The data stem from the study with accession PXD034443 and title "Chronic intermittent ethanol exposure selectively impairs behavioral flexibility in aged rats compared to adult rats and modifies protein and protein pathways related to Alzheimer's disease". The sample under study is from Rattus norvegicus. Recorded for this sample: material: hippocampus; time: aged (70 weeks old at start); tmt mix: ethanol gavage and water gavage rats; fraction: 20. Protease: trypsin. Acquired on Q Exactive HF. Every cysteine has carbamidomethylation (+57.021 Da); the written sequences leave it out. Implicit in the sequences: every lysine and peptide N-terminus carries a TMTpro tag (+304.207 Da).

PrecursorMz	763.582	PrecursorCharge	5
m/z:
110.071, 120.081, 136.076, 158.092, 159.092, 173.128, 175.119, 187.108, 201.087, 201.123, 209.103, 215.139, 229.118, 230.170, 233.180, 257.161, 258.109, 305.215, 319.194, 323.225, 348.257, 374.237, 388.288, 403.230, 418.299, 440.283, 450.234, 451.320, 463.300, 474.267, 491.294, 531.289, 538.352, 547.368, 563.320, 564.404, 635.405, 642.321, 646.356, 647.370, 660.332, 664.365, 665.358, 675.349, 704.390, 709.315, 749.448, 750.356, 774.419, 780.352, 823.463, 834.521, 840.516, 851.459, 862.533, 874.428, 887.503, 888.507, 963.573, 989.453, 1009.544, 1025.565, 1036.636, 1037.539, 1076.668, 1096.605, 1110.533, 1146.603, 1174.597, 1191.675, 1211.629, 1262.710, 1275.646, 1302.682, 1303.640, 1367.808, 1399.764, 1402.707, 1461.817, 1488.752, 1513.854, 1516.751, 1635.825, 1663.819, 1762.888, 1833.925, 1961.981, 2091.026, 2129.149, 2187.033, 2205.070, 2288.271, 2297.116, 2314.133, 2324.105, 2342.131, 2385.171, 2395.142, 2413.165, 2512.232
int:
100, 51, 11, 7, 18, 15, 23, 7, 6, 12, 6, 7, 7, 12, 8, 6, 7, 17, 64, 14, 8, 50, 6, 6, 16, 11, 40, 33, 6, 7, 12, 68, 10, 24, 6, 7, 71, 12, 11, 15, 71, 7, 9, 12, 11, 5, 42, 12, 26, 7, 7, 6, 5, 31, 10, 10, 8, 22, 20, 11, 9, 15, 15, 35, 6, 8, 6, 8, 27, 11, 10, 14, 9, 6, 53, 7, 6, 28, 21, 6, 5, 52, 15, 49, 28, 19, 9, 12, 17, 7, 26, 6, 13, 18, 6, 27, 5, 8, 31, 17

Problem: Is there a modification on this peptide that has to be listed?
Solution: Modifications to report: none.

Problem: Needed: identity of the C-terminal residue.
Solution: Arginine (R)

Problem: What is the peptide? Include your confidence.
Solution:
  LNDGFWHEVNFVAQENHAVISIDDVEGAEVR (99%)

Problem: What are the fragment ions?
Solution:
110.071 → imm(H)
660.332 → y_6
531.289 → y_5
1303.640 → b_8
1516.751 → b_10
120.081 → imm(F)
1663.819 → b_11
1037.539 → b_6
851.459 → b_5
2413.165 → b_18
1762.888 → b_12
1402.707 → b_9
2342.131 → b_17
1174.597 → b_7
2205.070 → b_16
175.119 → y_1
1833.925 → b_13
2314.133 → a_17
159.092 → imm(W)
305.215 → cleaved tag
2512.232 → b_19
418.299 → b_1
1635.825 → a_11
647.370 → b_3
173.128 → int. IS-28
2091.026 → b_15
642.321 → y_6-18
201.123 → int. IS
989.453 → y_9
704.390 → b_4
874.428 → y_8
1009.544 → a_6
1275.646 → a_8
1961.981 → b_14
1146.603 → a_7
2395.142 → b_18-18
158.092 → y_1-17
823.463 → a_5
258.109 → int. QE
229.118 → int. EV
474.267 → y_4
257.161 → y_2-17
403.230 → y_3
201.087 → int. AE
1488.752 → a_10
2324.105 → b_17-18
209.103 → int. HA
2385.171 → a_18

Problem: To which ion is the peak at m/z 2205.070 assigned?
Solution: What appears at m/z 2205.070 is b_16, namely the first 16 residues (LNDGFWHEVNFVAQEN), charge 1+.

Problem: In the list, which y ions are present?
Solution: y1, y3, y4, y5, y6, y8 and y9.

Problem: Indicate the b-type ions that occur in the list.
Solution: b1, b3, b4, b5, b6, b7, b8, b9, b10, b11, b12, b13, b14, b15, b16, b17, b18 and b19.

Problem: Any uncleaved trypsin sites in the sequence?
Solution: The peptide contains none.